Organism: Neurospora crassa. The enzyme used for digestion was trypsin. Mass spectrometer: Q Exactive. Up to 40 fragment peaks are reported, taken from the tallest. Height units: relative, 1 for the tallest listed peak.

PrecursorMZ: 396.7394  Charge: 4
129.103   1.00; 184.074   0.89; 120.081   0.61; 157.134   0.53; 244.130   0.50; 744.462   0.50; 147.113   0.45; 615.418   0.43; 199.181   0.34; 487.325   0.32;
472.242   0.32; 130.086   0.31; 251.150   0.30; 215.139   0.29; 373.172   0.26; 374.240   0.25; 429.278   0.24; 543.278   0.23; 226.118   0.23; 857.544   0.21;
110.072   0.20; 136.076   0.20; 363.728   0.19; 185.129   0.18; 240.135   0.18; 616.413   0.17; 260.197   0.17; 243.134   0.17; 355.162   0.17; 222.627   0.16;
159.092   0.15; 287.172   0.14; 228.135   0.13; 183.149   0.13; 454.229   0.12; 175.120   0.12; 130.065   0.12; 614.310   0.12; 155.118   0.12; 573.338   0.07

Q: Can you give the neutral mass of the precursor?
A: Computed: 1582.928 Da. Method: (m/z − 1.00728) × 4.

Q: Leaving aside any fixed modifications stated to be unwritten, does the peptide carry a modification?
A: None to report.

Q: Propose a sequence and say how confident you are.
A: KDEVAALLEKLNLK
Confidence: very strong, 99%
Close rivals: none

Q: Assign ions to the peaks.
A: {"y1": 147.11, "y2": 260.20, "y3": 374.24, "y4": 487.33, "y5": 615.42, "y6": 744.46, "y7": 857.54, "y7++": 429.28, "b2": 244.13, "b3": 373.17, "b4": 472.24, "b5": 543.28, "b6": 614.31, "y1-H2O": 129.10, "y1-NH3": 130.09, "y6-H2O++": 363.73, "b2-H2O": 226.12, "b3-H2O": 355.16, "b4-H2O": 454.23, "int AL-CO": 157.13, "int AL": 185.13, "int LE-CO": 215.14, "int LN": 228.14, "int LE": 243.13}

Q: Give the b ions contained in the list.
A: b2, b3, b4, b5 and b6.

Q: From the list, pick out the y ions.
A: y1, y2, y3, y4, y5, y6 and y7.

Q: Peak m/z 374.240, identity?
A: m/z 374.240 = y3; the last 3 residues (NLK), charge 1+.